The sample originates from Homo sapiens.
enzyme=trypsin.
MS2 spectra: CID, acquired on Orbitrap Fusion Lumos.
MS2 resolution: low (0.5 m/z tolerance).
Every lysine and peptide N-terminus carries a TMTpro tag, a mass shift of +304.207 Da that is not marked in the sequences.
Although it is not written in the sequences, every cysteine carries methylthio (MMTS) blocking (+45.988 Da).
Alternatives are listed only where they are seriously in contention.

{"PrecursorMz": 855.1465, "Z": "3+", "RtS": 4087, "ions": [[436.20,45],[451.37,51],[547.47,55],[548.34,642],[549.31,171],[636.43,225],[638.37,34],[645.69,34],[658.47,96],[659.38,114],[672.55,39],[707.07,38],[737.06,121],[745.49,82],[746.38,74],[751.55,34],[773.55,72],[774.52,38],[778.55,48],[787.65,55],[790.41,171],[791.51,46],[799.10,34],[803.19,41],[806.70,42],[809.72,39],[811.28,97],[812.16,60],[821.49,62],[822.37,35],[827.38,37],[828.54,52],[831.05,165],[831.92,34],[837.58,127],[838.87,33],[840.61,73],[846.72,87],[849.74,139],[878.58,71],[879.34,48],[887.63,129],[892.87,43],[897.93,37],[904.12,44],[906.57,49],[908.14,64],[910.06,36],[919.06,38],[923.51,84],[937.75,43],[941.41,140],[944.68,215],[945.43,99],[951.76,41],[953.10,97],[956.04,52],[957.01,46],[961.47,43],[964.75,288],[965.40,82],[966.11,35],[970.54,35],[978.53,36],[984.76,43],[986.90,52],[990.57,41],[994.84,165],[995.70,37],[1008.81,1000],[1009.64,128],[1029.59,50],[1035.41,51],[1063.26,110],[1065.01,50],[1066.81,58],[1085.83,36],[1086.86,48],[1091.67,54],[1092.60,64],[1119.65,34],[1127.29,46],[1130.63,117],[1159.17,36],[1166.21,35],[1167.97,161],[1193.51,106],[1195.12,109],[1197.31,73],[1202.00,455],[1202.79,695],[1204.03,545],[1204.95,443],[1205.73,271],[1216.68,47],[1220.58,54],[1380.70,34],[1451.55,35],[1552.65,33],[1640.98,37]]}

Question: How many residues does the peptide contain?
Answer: Length: 17 residues.

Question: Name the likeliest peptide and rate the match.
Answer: MAEMRPPLIETSINQPK
ID confidence: confident

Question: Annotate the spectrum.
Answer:
y1	451.37
y2	548.34
y4	790.41
y6	990.57
y7	1091.67
y8	1220.58
y12	1640.98
y14^2	964.75
b1	436.20
b3	636.43
b5	923.51
b9^2	672.55
b10^2	737.06
b12^2	831.05
b13^2	887.63
b14^2	944.68
b15^2	1008.81
y3-NH3	659.38
y3-H2O or y9-H2O^2	658.47
y2 M+1	549.31
y4 M+1	791.51

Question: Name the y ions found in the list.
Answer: y1, y2, y4, y6, y7, y8, y12 and y14.

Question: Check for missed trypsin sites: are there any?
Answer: None were missed.